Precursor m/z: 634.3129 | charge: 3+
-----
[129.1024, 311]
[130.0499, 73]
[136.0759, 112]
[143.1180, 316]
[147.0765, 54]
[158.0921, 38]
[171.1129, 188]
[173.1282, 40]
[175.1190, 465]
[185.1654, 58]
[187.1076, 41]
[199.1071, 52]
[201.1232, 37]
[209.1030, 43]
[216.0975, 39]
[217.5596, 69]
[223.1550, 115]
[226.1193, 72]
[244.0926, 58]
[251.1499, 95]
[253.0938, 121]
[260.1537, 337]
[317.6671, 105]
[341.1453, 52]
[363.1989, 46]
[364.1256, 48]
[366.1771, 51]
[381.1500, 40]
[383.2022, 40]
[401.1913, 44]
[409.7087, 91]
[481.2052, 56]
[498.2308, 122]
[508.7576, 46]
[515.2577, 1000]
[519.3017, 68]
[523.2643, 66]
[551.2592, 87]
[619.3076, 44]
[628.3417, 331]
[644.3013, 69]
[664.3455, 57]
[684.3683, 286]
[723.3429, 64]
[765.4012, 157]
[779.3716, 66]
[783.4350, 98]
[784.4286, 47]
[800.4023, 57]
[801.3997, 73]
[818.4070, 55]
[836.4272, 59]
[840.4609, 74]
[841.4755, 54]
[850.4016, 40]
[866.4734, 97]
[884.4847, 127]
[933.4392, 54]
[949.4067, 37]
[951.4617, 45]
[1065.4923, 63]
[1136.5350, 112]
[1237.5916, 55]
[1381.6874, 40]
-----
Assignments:
mz,ion
143.1180,a2
158.0921,y1-NH3
171.1129,b2
175.1190,y1
209.1030,int AH
216.0975,int TN
223.1550,int HI-CO
226.1193,int PQ
244.0926,int QD
251.1499,int HI
253.0938,int DH
341.1453,int PQD
366.1771,int DHI
381.1500,int QDH
383.2022,y6++
481.2052,int DHID
498.2308,y4-NH3
515.2577,y4
523.2643,a5
551.2592,b5
619.3076,y11++
628.3417,y5
664.3455,b6
765.4012,y6
779.3716,b7
836.4272,y7
850.4016,b8
933.4392,b9-H2O
951.4617,b9
1065.4923,b10
1136.5350,b11
1237.5916,y11
Top hit: AVQDHIDATNAHLPQDR, probability 99%
Molecular formula: C79H125N27O28; Error: -1.0 ppm; Intensity explained: 60%; Bonds covered: 11 of 16; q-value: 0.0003; Measured neutral mass: 1899.917 Da
Likely also present: IGRIEDVTPTPSDSTRR (3+), giving y4 519.3017, b6 684.3683, b7 783.4350, y7 818.4070, b8 884.4847

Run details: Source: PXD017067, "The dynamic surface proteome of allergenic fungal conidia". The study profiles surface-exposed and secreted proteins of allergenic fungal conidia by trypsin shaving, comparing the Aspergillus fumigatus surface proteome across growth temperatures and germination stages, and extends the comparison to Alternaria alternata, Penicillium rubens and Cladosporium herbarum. Conditions of this sample: organism: Alternaria alternata; material: resting conidia. The enzyme used for digestion was trypsin. Measured on Q Exactive.